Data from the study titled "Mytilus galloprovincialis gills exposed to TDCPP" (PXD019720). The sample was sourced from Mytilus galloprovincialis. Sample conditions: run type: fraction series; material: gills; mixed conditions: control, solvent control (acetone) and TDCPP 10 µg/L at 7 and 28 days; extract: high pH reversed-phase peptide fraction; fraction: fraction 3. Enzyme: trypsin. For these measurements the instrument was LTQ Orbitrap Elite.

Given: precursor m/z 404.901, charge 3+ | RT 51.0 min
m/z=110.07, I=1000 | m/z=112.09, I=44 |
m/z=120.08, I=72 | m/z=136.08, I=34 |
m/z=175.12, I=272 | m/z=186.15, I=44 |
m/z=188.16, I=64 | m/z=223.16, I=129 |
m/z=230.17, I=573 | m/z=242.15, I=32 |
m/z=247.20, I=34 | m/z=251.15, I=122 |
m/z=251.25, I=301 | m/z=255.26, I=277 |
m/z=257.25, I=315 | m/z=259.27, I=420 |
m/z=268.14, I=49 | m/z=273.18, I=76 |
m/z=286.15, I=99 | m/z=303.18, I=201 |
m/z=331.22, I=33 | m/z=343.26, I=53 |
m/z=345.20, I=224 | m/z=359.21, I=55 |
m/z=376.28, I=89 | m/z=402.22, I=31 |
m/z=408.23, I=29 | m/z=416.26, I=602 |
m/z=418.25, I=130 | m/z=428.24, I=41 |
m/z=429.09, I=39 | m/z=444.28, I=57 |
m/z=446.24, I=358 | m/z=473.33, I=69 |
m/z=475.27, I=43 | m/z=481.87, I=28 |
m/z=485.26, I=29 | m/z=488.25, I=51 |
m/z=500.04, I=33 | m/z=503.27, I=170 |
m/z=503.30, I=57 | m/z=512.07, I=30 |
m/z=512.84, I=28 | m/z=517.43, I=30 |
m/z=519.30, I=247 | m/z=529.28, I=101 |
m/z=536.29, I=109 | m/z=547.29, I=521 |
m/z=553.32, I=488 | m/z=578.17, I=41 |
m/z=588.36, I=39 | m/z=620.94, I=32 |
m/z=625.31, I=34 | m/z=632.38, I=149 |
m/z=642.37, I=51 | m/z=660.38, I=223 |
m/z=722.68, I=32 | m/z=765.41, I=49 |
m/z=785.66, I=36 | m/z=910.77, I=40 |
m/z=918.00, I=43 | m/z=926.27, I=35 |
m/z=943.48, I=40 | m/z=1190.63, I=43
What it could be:
* (tmt)-DTTLHIQR 0.99
Calculated monoisotopic mass: 1211.6825 Da
Bonds covered: 7 of 7
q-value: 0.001
Protein match: Amine oxidase (MGAL_10B017366, A0A8B6DLG4)
Organism: Mytilus galloprovincialis
Precursor neutral mass: 1211.681 Da
Order taken from the database: none
Fragment matches: 110.07 = immonium H, 112.09 = immonium R-NH3, 175.12 = y1, 223.16 = int. LH-CO, 230.17 = cleaved tag, 242.15 = int. IQ, 251.15 = int. LH, 286.15 = y2-NH3, 303.18 = y2, 345.20 = b1, 416.26 = y3, 418.25 = a2, 428.24 = b2-H2O, 446.24 = b2, 519.30 = a3, 529.28 = b3-H2O, 536.29 = y4-NH3, 547.29 = b3, 553.32 = y4, 632.38 = a4, 642.37 = b4-H2O, 660.38 = b4